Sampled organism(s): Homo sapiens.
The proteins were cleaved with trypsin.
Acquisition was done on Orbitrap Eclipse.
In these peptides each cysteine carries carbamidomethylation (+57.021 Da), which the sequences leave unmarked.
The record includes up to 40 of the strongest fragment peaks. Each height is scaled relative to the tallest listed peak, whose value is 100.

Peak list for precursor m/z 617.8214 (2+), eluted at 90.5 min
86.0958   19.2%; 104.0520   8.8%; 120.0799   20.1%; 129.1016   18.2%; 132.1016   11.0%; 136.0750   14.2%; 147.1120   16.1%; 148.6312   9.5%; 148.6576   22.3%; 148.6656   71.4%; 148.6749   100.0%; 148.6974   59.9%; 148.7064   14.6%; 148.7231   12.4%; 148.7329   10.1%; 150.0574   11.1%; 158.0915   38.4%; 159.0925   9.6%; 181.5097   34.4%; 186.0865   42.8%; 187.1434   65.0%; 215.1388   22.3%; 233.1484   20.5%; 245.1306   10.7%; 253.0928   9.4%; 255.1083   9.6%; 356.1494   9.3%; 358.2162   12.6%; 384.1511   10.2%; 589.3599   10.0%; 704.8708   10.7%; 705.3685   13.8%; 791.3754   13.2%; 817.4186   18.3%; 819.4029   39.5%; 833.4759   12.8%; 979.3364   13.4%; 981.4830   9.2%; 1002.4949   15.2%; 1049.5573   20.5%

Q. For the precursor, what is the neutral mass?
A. 1233.628 Da, from (m/z − 1.00728) × 2.

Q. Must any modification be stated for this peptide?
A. The answer is no.

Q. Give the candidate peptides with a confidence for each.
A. NASEMIDKLTL
Confidence: 99%

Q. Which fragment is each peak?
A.
mz,ion
86.0958,immonium L/I
104.0520,immonium M
132.1016,y1
158.0915,a2
186.0865,b2
215.1388,y2-H2O
233.1484,y2
255.1083,b3-H2O
384.1511,b4-H2O
589.3599,y5
833.4759,y7
1002.4949,b9
1049.5573,y9

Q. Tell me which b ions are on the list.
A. b2 and b9.